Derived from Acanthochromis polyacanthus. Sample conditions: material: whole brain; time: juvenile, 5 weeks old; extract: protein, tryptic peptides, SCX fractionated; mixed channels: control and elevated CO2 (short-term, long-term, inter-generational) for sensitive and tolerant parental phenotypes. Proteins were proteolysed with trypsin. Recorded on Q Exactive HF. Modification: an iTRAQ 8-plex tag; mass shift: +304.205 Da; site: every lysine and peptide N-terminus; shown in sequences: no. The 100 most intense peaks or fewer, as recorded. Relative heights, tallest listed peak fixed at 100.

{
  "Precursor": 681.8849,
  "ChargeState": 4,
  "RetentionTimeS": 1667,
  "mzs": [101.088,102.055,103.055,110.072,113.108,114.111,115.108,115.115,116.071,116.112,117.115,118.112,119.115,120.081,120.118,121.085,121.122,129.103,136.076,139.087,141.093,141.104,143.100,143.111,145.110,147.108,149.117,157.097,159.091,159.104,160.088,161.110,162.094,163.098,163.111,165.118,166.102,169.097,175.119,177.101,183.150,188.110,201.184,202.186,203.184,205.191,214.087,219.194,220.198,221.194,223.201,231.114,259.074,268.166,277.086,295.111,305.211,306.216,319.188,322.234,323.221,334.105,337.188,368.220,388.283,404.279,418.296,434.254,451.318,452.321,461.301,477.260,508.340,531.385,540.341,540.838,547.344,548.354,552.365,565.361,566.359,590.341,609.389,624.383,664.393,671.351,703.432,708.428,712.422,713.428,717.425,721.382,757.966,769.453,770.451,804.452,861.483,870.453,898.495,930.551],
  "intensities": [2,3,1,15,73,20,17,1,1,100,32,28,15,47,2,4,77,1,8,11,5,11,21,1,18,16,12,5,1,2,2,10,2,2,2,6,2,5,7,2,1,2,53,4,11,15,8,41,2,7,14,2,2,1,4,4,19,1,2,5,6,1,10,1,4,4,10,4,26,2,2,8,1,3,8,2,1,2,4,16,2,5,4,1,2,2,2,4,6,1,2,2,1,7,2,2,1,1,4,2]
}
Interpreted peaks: 116.112 (reporter ion) | 121.122 (reporter ion) | 113.108 (reporter ion) | 117.115 (reporter ion) | 118.112 (reporter ion) | 451.318 (y(1)) | 114.111 (reporter ion) | 305.211 (intact tag) | 115.108 (reporter ion) | 565.361 (y(2)) | 119.115 (reporter ion) | 477.260 (b(2)) | 540.341 (b(5)^2+) | 769.453 (y(4)) | 712.422 (y(3)) | 590.341 (b(3)) | 898.495 (y(5)) | 708.428 (b(9)-H2O^2+) | 102.055 (Imm-E) | 120.118 (reporter ion) | 452.321 (y(1) iso1) | 540.838 (b(5)^2+ iso1) | 717.425 (b(9)^2+) | 770.451 (y(4) iso1) | 624.383 (b(7)^2+) | 757.966 (b(10)-H2O^2+) | 306.216 (intact tag iso1) | 713.428 (y(3) iso1) | 115.115 (reporter ion)
Proposed peptide: GDLGKPAVSVFM(ox)EGFNK 0.99
Mods: oxidation on M12; Formula: C102[13C]21H198N29[15N]3O34S; Theoretical neutral mass: 2723.5085 Da; Precursor error: +0.7 ppm; Explained intensity: 51%; Backbone bonds with an ion: 10 of 16; Protein: Reticulon (A0A3Q1F6M1); Residues: 529-545; Protein's organism: Acanthochromis polyacanthus; Neutral mass: 2723.510 Da